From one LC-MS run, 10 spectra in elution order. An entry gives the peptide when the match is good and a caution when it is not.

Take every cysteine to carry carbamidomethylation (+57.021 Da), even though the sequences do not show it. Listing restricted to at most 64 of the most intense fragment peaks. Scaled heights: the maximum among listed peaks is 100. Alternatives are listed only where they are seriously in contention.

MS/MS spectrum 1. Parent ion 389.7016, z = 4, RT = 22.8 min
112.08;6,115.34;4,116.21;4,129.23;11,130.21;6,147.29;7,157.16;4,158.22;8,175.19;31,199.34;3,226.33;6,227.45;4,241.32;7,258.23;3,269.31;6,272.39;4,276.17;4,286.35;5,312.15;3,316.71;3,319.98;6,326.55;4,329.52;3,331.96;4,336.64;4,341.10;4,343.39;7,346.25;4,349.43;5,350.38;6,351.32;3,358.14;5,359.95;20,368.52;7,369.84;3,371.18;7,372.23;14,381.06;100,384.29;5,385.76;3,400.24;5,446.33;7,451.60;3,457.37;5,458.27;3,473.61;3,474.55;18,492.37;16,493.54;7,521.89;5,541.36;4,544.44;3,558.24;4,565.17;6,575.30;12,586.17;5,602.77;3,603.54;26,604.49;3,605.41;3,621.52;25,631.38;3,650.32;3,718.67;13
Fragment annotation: {"175.19": "y1 +R", "457.37": "y5"}
Suggested sequence: SGR(+28.03)GTGRGGGGGGGGGAPR
Conf.: uncertain
Close rivals: SGRGTGR(+28.03)GGGGGGGGGAPR (outside chance)
The peaks do not settle the modification site.

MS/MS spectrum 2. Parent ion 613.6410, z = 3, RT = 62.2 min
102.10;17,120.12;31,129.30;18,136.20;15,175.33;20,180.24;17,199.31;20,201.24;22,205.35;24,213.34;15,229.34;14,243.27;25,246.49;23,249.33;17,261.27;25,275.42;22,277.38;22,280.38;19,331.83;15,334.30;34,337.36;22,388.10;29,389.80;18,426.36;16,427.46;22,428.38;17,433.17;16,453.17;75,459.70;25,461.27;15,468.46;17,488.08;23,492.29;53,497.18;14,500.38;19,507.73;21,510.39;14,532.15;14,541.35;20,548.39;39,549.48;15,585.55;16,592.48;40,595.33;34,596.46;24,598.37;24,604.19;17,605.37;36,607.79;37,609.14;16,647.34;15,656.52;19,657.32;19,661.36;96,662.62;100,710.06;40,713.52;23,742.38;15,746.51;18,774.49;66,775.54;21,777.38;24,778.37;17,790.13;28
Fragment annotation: {"492.29": "y4", "605.37": "y5 +I", "777.38": "y7 +DG", "468.46": "y9^2+ +AS", "548.39": "b4", "661.36": "b5 +I", "774.49": "b6 +L", "488.08": "b8^2+ +EA", "746.51": "a6", "120.12": "imm(F)", "549.48": "b4 M+1", "775.54": "b6 M+1"}
Suggested sequence: RFDEILEASDGIM(+15.99)VAR with an M+1 precursor
Conf.: probable
Close rivals: none found
Matched intensity: 26%
Source protein: Pyruvate kinase PKM (Pkm, P52480)
Protein's organism: Mus musculus

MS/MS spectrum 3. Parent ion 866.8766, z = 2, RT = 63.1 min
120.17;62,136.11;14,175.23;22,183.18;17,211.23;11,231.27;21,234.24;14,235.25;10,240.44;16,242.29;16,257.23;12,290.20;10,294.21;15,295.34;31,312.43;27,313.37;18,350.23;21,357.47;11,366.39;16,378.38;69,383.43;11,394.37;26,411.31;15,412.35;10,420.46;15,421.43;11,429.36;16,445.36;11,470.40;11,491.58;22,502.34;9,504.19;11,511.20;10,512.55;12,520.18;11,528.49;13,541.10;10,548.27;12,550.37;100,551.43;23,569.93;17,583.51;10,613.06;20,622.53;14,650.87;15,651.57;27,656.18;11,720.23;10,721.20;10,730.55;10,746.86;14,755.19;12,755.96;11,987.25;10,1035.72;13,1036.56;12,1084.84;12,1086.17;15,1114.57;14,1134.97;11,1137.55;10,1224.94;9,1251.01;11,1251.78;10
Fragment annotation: nothing assigned
Suggested sequence: no peptide assigned

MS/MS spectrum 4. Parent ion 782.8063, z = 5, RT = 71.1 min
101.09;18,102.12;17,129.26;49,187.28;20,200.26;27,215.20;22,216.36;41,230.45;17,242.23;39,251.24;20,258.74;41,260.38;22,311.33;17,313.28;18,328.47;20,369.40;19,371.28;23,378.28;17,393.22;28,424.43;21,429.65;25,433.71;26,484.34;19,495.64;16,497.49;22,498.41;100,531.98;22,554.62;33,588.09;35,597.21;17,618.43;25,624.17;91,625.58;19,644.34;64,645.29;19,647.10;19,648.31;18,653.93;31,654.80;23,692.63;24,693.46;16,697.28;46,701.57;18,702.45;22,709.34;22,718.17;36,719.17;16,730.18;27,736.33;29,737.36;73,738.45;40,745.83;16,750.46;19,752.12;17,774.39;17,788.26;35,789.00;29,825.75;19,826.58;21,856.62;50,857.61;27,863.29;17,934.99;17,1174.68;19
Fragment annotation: {"644.34": "y6", "856.62": "y8 +PD", "750.46": "y14^2+", "788.26": "y21^3+", "934.99": "y25^3+", "251.24": "b2 +LH", "624.17": "b5 +DEE", "737.36": "b6 +I", "369.40": "b6^2+", "554.62": "b9^2+ +QEL", "618.43": "b10^2+ +Q", "653.93": "b11^2+ +A", "718.17": "b12^2+ +Q", "774.39": "b13^2+ +I", "645.29": "y6 M+1", "738.45": "b6 M+1", "857.61": "y8 M+1"}
Suggested sequence: LHDEEIQELQAQIQEQHVQIDVDVSKPDLTAALR with an M+1 precursor
Conf.: favoured
Close rivals: none found

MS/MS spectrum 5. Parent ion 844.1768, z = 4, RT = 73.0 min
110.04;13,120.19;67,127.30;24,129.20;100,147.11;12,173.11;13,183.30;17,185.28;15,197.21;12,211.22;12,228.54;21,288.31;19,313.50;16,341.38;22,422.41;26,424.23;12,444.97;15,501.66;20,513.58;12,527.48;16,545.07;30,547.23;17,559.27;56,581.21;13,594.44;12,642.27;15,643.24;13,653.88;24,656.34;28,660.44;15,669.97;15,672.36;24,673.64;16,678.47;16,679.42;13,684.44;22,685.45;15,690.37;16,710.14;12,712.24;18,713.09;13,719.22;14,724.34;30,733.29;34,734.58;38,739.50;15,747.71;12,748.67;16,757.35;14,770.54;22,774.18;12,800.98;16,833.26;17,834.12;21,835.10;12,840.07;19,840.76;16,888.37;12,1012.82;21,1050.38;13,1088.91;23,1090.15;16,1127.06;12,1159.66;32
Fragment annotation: nothing assigned
Suggested sequence: unassigned

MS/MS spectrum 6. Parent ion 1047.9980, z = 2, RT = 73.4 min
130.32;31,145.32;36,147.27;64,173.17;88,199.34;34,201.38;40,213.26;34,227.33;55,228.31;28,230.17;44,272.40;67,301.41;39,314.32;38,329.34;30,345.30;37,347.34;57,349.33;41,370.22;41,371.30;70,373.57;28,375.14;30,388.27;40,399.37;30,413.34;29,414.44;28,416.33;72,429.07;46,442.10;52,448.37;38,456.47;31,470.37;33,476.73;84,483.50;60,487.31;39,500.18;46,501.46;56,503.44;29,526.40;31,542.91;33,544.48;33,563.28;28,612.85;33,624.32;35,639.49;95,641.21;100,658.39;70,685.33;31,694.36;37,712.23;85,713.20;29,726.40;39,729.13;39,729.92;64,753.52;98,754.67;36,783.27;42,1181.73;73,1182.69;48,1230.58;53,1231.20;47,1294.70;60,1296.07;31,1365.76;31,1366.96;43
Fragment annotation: {"147.27": "y1 +K", "347.34": "y3 +TV", "639.49": "y5 +YE", "753.52": "y6 +N", "1181.73": "y10", "1294.70": "y11 +I", "1365.76": "y12 +A", "416.33": "b4", "487.31": "b5 +A", "329.34": "y3-H2O", "754.67": "y6 M+1", "1182.69": "y10 M+1"}
Suggested sequence: ADNDAGN(+0.98)AAIDSLLNYETVK
Conf.: favoured
Close rivals: ADNDAGNAAIDSLLNYETVK with an M+1 precursor (outside chance); ADNDAGNAAIDSLLN(+0.98)YETVK (outside chance)
Source protein: Iron-sulfur clusters transporter ABCB7, mitochondrial (Abcb7, Q61102)
Protein's organism: Mus musculus

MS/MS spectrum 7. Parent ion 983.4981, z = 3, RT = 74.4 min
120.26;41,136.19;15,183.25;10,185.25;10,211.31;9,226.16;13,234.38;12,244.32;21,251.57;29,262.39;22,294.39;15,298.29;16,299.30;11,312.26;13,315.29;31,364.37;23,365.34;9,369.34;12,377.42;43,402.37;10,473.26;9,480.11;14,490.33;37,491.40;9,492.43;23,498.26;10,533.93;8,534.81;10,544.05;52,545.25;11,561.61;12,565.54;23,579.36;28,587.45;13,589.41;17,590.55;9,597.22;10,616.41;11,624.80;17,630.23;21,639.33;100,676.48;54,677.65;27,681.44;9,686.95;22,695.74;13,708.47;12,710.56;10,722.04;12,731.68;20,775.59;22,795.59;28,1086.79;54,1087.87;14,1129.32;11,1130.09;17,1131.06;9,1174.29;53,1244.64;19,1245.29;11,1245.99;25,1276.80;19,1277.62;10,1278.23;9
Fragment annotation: {"262.39": "y2 +DK", "377.42": "y3 +D", "490.33": "y4 +I", "589.41": "y5 +V", "676.48": "y6 +S", "775.59": "y7 +V", "1086.79": "y10 +PLT", "544.05": "y10^2+", "587.45": "y11^2+ +S", "1244.64": "y12 +A", "364.37": "b3 +LHL", "492.43": "b4 +Q", "579.36": "b5 +S", "795.59": "b7 +TD", "480.11": "b8^2+ +Y", "639.33": "b11^2+ +GN(+0.98)F", "731.68": "b13^2+ +LA", "244.32": "y2-H2O", "120.26": "imm(F)", "136.19": "imm(Y)", "491.40": "y4 M+1", "677.65": "y6 M+1"}
Suggested sequence: LHLQSTDYGN(+0.98)FLANEASPLTVSVIDDK
Conf.: uncertain
Close rivals: LHLQSTDYGNFLANEASPLTVSVIDDK with an M+1 precursor (uncertain)
Either deamidation, or the instrument picked a heavier isotope.
Source protein: V-type proton ATPase subunit d 1 (Atp6v0d1, P51863)
Protein's organism: Mus musculus

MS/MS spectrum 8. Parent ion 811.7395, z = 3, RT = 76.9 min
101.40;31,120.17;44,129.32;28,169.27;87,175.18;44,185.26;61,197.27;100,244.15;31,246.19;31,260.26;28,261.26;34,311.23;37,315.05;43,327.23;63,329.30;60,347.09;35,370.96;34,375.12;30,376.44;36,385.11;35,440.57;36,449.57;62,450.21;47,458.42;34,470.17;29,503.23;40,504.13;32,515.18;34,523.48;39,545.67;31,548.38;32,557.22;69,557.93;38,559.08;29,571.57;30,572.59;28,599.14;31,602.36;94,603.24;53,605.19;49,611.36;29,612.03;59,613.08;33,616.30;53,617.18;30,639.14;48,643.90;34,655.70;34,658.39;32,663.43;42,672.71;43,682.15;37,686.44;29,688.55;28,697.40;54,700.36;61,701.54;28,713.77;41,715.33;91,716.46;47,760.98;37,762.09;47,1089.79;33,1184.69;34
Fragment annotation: {"175.18": "y1 +R", "246.19": "y2 +A", "375.12": "y3 +E", "503.23": "y4 +Q", "602.36": "y5 +V", "715.33": "y6 +I", "639.14": "y11^2+", "700.36": "b6", "458.42": "b8^2+ +SQ", "701.54": "b6 M+1", "716.46": "y6 M+1"}
Suggested sequence: KLETDISQIQGEMEDIVQEAR with an M+1 precursor
Conf.: probable
Close rivals: none found
Matched intensity: 20%

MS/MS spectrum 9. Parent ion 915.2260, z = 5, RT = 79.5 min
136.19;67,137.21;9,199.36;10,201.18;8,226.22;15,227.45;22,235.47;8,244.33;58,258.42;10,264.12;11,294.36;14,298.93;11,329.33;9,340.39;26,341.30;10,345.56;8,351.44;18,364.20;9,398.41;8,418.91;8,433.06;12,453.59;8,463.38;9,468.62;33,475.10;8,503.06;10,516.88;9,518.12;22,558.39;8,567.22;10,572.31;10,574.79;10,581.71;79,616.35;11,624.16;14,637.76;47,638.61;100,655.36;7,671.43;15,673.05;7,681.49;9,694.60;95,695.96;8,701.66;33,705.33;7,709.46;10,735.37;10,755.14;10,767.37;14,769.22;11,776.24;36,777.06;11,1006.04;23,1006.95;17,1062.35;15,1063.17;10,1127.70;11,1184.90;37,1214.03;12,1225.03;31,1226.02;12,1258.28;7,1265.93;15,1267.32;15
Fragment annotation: {"244.33": "y2 +PK", "345.56": "y3 +T", "705.33": "y6 +SCL", "755.14": "y13^2+", "1006.04": "y17^2+", "1265.93": "y21^2+", "294.36": "b2 +RH", "701.66": "b5 +PYF", "351.44": "b5^2+", "433.06": "b6^2+ +Y", "468.62": "b7^2+ +A", "516.88": "b8^2+ +P", "581.71": "b9^2+ +E", "637.76": "b10^2+ +L", "694.60": "b11^2+ +L", "776.24": "b12^2+ +Y", "1225.03": "b19^2+", "226.22": "y2-H2O", "1062.35": "y26^3+ or y18^2+", "136.19": "imm(Y)"}
Suggested sequence: RHPYFYAPELLYYAEQYNEILTQCCAEADKESCLTPK with an M+1 precursor
Conf.: uncertain
Close rivals: RHPYFYAPELLYYAEQYN(+0.98)EILTQCCAEADKESCLTPK (outside chance); RHPYFYAPELLYYAEQ(+0.98)YNEILTQCCAEADKESCLTPK (outside chance)
Source protein: Albumin (Alb, P07724)
Protein's organism: Mus musculus

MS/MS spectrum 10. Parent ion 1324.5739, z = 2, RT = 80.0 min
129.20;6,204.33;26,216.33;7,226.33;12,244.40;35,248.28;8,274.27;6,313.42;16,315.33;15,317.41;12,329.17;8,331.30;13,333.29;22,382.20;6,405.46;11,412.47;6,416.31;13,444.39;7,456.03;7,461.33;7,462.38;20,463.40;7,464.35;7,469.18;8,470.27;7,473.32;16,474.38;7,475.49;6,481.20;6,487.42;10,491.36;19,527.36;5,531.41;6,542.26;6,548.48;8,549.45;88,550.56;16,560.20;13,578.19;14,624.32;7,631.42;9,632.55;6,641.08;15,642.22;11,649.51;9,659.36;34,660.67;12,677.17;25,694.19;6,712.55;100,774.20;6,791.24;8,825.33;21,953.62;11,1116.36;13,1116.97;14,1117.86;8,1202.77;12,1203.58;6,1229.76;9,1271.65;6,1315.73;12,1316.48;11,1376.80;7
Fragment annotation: {"204.33": "y2 +GK", "333.29": "y3 +E", "462.38": "y4 +E", "549.45": "y5 +S", "712.55": "y6 +Y", "825.33": "y7 +L", "953.62": "y8 +Q", "1229.76": "y10 +IY", "1376.80": "y11 +F", "1202.77": "y20^2+", "244.40": "b2 +NE", "331.30": "b3 +S", "491.36": "b4 +C", "578.19": "b5 +S", "791.24": "b7 +VN", "1271.65": "b11", "129.20": "y1-H2O", "315.33": "y3-H2O", "444.39": "y4-H2O", "531.41": "y5-H2O", "226.33": "b2-H2O", "313.42": "b3-H2O", "473.32": "b4-H2O", "560.20": "b5-H2O", "659.36": "b6-H2O", "216.33": "a2", "649.51": "a6", "550.56": "y5 M+1"}
Suggested sequence: NESCSVNYTTDFIYQLYSEEGK with an M+1 precursor
Conf.: probable
Close rivals: none found
Matched intensity: 64%
Source protein: ATP-dependent 6-phosphofructokinase, platelet type (Pfkp, Q9WUA3)
Protein's organism: Mus musculus

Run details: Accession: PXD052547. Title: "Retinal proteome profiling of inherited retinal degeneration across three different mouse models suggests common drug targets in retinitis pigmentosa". Species of origin: Mus musculus. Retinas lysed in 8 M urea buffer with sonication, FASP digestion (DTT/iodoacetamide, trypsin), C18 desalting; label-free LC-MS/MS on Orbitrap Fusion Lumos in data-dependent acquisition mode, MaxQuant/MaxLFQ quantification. Experimental condition: material: retina; genotype: RhoP23H/WT heterozygous; health: retinitis pigmentosa model (autosomal dominant). Enzyme: trypsin. Fragmentation: HCD; instrument: Orbitrap Fusion Lumos. Fragments were measured at unit resolution, so match them within 0.5 m/z.